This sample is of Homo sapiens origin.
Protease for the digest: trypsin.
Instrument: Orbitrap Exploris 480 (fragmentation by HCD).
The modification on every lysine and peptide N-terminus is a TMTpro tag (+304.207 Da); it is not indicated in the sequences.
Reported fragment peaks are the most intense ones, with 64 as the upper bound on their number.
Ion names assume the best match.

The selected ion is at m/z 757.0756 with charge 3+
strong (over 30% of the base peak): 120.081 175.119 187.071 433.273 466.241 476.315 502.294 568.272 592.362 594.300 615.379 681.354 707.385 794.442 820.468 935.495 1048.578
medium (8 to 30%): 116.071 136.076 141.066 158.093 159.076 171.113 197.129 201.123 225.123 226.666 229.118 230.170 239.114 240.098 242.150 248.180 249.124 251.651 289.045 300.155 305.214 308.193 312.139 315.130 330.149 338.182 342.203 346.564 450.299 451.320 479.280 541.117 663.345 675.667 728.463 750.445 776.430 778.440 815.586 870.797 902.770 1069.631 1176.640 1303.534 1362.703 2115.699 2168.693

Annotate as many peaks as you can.
175.119 y1 | 338.182 y2 | 466.241 y3 | 594.300 y4 | 707.385 y5 | 820.468 y6 | 935.495 y7 | 1048.578 y8 | 1176.640 y9 | 1362.703 y11 | 433.273 b1 | 568.272 b2 | 681.354 b3 | 794.442 b4 | 158.093 y1-NH3 | 663.345 b3-H2O | 776.430 b4-H2O | 159.076 int. GE-CO | 171.113 int. LG | 187.071 int. GE | 201.123 int. ID-CO | 229.118 int. ID | 242.150 int. QI | 300.155 int. LGE | 315.130 int. GEQ | 342.203 int. IDL | 136.076 imm(Y) | 305.214 cleaved tag

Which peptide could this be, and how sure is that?
QC(diox)LILGEQIDLLQQYR - probable, 90%

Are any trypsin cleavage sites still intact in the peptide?
It has none.

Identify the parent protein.
Structural maintenance of chromosomes flexible hinge domain-containing protein 1 (SMCHD1, A6NHR9), residues 1898 to 1913.

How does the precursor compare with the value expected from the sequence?
The expected m/z is 757.0776, making the error -2.6 ppm.